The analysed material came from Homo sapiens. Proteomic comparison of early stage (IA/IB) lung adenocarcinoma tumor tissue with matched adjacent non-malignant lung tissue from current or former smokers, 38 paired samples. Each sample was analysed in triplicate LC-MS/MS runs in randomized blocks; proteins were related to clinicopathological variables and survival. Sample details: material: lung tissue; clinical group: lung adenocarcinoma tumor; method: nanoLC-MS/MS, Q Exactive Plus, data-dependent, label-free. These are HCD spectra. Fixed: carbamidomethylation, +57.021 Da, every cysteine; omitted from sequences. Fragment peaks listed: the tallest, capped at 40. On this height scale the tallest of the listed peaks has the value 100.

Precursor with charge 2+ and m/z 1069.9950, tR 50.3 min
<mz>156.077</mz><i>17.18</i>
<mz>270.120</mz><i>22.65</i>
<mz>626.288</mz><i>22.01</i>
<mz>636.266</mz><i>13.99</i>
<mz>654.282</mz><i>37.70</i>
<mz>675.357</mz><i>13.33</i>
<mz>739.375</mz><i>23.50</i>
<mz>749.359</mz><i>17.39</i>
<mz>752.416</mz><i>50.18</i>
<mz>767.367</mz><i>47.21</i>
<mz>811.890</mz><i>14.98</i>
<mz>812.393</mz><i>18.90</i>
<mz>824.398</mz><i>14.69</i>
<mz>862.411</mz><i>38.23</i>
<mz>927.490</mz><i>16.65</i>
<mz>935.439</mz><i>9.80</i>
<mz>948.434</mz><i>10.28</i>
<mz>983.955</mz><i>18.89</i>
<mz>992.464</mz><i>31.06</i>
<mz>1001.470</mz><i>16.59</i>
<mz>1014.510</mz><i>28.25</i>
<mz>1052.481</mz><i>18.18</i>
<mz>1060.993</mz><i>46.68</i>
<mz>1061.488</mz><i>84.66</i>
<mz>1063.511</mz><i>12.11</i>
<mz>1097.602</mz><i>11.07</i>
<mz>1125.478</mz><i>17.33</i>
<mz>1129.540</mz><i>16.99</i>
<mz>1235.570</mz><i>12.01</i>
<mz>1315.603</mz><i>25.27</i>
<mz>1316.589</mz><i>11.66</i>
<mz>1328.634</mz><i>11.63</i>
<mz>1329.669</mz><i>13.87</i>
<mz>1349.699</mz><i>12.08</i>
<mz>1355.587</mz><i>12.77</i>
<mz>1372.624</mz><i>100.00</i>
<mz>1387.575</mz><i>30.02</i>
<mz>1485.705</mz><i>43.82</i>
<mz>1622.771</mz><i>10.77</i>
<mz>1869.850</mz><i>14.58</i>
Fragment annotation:
156.077: y1 +H
270.120: y2 +N
752.416: y6
1014.510: y8 +FD
1129.540: y9 +D
1315.603: y11 +GE
1372.624: y12 +G
1485.705: y13 +L
1622.771: y14 +H
811.890: y14++
862.411: y15++ +T
948.434: y17++ +GD
983.955: y18++ +A
654.282: b7
767.367: b8 +L
1125.478: b12
1387.575: b14 +FD
935.439: b18++
992.464: b19++ +N
1355.587: y12-NH3
749.359: b8-H2O
626.288: a7
739.375: a8
1060.993: precursor-H2O++
1061.488: precursor-NH3++
812.393: y14++ iso1
Peptide call: ATAGDTHLGGEDFDNRLVNH
Probability: 99%
Elemental formula: C89H135N29O33; Monoisotopic mass: 2137.9777 Da; Share of listed intensity explained: 81%; Bond coverage: 12 of 19; Residues the ladder does not order: A1-T2, G4-D5, G10-E11, F13-D14, N15-V18